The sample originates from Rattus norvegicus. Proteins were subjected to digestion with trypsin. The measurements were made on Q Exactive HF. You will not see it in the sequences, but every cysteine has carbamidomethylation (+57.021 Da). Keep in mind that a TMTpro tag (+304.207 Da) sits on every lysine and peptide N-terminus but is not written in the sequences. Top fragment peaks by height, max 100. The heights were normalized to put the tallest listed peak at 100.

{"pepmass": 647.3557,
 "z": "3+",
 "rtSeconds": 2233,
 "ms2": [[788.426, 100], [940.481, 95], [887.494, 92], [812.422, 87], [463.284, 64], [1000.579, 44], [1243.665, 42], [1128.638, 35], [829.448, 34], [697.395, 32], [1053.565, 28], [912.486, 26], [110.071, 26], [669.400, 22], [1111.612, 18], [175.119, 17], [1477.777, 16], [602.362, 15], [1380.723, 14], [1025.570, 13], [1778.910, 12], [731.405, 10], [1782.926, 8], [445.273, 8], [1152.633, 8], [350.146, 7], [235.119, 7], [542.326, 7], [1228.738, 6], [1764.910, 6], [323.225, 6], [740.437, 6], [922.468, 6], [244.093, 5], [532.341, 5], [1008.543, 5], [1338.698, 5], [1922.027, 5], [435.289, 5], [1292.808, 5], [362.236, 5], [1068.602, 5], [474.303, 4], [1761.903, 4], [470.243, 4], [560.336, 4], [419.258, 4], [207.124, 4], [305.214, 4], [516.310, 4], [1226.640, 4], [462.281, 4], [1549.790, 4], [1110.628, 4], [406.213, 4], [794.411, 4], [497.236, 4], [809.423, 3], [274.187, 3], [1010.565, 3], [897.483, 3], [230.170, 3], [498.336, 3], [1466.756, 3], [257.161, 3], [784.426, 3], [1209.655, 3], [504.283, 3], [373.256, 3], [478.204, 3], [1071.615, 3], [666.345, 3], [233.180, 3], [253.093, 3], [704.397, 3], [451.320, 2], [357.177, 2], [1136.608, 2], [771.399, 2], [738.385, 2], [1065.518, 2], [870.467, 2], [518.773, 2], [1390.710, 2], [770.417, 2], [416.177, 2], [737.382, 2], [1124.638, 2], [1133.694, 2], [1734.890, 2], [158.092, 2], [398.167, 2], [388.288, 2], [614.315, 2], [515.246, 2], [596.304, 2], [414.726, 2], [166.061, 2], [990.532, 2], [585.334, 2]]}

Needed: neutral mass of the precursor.
Applying (m/z − 1.00728) × 3 yields 1939.045 Da.

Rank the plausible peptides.
GTPHDQLVGEQTVVR (near certain)

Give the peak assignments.
y7 788.43, b6 940.48, y8 887.49, b5 812.42, b2 463.28, y9 1000.58, y11 1243.67, y10 1128.64, b4 697.40, b7 1053.57, a6 912.49, imm(H) 110.07, a4 669.40, y10-NH3 1111.61, y1 175.12, y13 1477.78, y5 602.36, y12 1380.72, a7 1025.57, y6 731.41, b2-H2O 445.27, b8 1152.63, internal PHD 350.15, internal PH 235.12, b3-H2O 542.33, b6-H2O 922.47, internal DQ 244.09, a3 532.34, b10 1338.70, a2 435.29, b1 362.24, y4 474.30, b3 560.34, internal PH-CO 207.12, cleaved tag 305.21, y11-NH3 1226.64, b12-H2O 1549.79, y10-H2O 1110.63, b5-H2O 794.41, y2 274.19, b11 1466.76, y2-NH3 257.16, a5 784.43, b9 1209.66, y3 373.26, internal PHDQ 478.20, internal HD 253.09, internal DQL 357.18, y7-NH3 771.40, y8-NH3 870.47, b7-NH3^2 518.77, y7-H2O 770.42, internal GEQT 416.18, a8 1124.64, y1-NH3 158.09, y5-NH3 585.33

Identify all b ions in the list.
b1, b2, b3, b4, b5, b6, b7, b8, b9, b10 and b11.

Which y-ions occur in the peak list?
y1, y2, y3, y4, y5, y6, y7, y8, y9, y10, y11, y12 and y13.